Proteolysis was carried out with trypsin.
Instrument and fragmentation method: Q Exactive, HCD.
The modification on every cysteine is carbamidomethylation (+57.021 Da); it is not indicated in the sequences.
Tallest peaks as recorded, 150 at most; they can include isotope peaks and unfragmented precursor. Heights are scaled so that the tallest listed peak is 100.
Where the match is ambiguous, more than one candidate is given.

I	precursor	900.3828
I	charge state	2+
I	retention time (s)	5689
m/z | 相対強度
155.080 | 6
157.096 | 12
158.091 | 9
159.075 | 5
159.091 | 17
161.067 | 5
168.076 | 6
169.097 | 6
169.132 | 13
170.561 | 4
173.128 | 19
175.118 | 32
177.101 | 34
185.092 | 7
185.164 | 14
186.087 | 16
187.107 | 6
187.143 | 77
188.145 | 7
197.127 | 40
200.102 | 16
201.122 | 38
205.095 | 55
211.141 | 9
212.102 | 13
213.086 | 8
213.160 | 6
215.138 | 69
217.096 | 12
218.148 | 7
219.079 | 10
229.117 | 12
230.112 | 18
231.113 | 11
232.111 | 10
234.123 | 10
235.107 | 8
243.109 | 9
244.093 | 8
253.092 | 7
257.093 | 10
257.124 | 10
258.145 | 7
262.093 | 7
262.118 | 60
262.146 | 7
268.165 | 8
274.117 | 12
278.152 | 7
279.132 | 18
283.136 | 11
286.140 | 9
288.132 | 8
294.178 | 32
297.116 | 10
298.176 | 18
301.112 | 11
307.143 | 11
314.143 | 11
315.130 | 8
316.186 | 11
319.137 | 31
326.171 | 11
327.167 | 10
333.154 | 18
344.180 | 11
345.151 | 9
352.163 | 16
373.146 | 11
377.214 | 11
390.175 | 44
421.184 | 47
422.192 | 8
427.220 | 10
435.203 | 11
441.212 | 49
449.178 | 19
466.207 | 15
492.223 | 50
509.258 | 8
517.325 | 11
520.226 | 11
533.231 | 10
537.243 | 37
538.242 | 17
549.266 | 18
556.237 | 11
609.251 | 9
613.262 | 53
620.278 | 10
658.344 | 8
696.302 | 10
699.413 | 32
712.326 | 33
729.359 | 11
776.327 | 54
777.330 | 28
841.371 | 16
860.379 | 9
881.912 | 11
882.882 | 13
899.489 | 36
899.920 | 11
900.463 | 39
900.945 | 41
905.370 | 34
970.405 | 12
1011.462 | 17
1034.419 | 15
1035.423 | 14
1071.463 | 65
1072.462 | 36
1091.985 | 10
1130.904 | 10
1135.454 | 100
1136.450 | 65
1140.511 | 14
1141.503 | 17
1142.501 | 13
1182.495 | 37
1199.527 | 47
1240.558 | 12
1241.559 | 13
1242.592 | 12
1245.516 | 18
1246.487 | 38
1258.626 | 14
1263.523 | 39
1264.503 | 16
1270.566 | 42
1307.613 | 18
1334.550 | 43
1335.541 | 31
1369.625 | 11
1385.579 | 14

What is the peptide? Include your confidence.
FGFNAQTEEYGDM[Oxidation]FK 99%

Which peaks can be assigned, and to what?
177.101 [a2] | 205.095 [b2] | 294.178 [y2] | 314.143 [NAQ internal] | 319.137 [GFN internal] | 333.154 [FNA internal] | 352.163 [b3] | 377.214 [y3-CH4SO] | 390.175 [GFNA internal] | 441.212 [y3] | 449.178 [b4-NH3] | 466.207 [b4] | 520.226 [b5-NH3] | 537.243 [b5] | 538.242 [b5 M+1] | 549.266 [y5-CH4SO] | 556.237 [y4] | 613.262 [y5] | 712.326 [y6-CH4SO] | 776.327 [y6] | 777.330 [y6 M+1] | 841.371 [y7-CH4SO] | 905.370 [y7] | 970.405 [y8-CH4SO] | 1034.419 [y8] | 1035.423 [y8 M+1] | 1071.463 [y9-CH4SO] | 1072.462 [y9-CH4SO M+1] | 1135.454 [y9] | 1136.450 [y9 M+1] | 1245.516 [y10-H2O] | 1246.487 [y10-NH3] | 1263.523 [y10] | 1334.550 [y11]

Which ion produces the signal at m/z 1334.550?
The identity of the m/z 1334.550 peak is y11: the last 11 residues (AQTEEYGDMFK), charge 1+.

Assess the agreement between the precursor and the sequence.
The m/z should be 900.3827 in theory, so the error is +0.1 ppm.